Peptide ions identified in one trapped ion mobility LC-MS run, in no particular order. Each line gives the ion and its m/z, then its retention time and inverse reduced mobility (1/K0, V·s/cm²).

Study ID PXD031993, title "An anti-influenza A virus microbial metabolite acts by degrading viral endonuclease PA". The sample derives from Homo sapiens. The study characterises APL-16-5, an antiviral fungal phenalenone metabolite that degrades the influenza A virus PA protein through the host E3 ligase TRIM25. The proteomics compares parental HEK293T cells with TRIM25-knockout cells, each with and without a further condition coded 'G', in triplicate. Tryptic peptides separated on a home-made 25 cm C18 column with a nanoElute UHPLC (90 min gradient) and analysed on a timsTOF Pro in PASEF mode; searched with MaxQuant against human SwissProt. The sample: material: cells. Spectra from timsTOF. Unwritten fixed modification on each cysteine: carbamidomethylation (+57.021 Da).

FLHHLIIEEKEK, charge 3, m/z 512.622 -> 1/K0 0.813, RT 20.1 min
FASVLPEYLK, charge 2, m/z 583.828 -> 1/K0 0.915, RT 58.4 min
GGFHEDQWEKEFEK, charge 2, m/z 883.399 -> 1/K0 1.090, RT 35.5 min
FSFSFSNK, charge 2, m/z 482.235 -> 1/K0 0.813, RT 46.7 min
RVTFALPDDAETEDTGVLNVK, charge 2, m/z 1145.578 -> 1/K0 1.263, RT 57.1 min
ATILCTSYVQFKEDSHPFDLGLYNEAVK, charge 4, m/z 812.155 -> 1/K0 0.955, RT 70.3 min
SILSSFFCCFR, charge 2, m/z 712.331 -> 1/K0 0.994, RT 83.5 min
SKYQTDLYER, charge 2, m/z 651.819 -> 1/K0 0.975, RT 13.9 min
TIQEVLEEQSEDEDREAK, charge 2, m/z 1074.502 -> 1/K0 1.267, RT 35.6 min
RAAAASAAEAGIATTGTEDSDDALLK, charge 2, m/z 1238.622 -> 1/K0 1.343, RT 38.1 min
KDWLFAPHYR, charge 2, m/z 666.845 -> 1/K0 0.982, RT 36.5 min
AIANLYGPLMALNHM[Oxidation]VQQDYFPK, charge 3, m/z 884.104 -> 1/K0 0.993, RT 80.5 min
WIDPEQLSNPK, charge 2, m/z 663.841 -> 1/K0 0.966, RT 43.8 min
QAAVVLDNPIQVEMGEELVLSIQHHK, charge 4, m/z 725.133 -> 1/K0 0.917, RT 79.8 min
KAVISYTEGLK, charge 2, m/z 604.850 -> 1/K0 0.951, RT 24.8 min
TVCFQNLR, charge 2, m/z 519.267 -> 1/K0 0.862, RT 29.7 min
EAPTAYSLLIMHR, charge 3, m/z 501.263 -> 1/K0 0.840, RT 54.5 min
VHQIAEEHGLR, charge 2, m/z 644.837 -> 1/K0 0.955, RT 8.0 min
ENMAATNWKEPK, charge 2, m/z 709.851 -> 1/K0 1.022, RT 17.8 min
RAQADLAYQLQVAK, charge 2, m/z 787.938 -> 1/K0 1.070, RT 32.7 min
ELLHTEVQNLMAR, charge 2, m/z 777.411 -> 1/K0 1.074, RT 46.3 min
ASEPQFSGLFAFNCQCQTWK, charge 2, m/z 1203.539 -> 1/K0 1.279, RT 74.8 min
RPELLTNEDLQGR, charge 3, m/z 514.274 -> 1/K0 0.800, RT 27.1 min
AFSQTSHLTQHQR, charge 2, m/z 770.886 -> 1/K0 1.054, RT 7.5 min
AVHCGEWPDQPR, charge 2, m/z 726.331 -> 1/K0 1.020, RT 16.5 min
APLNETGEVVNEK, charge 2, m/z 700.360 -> 1/K0 1.003, RT 21.1 min
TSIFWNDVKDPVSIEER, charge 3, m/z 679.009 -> 1/K0 0.874, RT 58.9 min
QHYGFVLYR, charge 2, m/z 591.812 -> 1/K0 0.927, RT 36.6 min
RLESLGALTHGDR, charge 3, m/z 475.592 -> 1/K0 0.833, RT 22.5 min
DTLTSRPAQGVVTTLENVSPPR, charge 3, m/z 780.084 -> 1/K0 1.043, RT 55.8 min
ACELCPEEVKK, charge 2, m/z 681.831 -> 1/K0 0.973, RT 13.2 min
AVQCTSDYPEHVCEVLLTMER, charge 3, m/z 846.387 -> 1/K0 1.060, RT 64.8 min
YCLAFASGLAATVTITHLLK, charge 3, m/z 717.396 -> 1/K0 1.075, RT 85.9 min
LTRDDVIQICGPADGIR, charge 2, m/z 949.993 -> 1/K0 1.152, RT 43.6 min
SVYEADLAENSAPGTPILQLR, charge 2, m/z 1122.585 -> 1/K0 1.269, RT 64.9 min
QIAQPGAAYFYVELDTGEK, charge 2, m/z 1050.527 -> 1/K0 1.210, RT 66.7 min
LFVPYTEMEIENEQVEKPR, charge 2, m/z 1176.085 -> 1/K0 1.314, RT 57.4 min
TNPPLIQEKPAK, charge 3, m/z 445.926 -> 1/K0 0.818, RT 15.7 min
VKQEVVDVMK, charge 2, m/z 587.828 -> 1/K0 0.931, RT 18.8 min
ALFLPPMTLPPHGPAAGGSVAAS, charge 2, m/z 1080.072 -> 1/K0 1.255, RT 77.0 min
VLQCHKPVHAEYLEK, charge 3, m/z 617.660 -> 1/K0 0.882, RT 10.2 min
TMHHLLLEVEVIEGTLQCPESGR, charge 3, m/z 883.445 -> 1/K0 0.989, RT 71.3 min
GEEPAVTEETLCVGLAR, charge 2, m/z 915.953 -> 1/K0 1.131, RT 51.5 min
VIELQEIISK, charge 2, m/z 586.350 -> 1/K0 0.919, RT 57.5 min
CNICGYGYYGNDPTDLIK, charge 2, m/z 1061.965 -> 1/K0 1.203, RT 55.9 min
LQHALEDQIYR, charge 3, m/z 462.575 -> 1/K0 0.775, RT 23.9 min
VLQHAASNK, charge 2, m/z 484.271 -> 1/K0 0.824, RT 4.5 min
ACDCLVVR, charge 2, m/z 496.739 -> 1/K0 0.849, RT 19.9 min
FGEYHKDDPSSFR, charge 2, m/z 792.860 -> 1/K0 1.049, RT 16.0 min
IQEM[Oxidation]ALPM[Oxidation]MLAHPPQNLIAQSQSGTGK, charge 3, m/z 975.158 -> 1/K0 1.041, RT 58.2 min
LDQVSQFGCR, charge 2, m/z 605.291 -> 1/K0 0.912, RT 23.2 min
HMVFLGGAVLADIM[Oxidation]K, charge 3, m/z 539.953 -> 1/K0 0.883, RT 66.6 min
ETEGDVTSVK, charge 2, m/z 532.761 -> 1/K0 0.875, RT 9.4 min
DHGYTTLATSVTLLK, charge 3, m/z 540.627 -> 1/K0 0.858, RT 54.6 min
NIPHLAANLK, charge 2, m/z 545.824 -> 1/K0 0.909, RT 27.9 min
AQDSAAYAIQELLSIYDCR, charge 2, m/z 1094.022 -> 1/K0 1.248, RT 88.5 min
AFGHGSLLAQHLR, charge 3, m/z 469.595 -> 1/K0 0.815, RT 25.8 min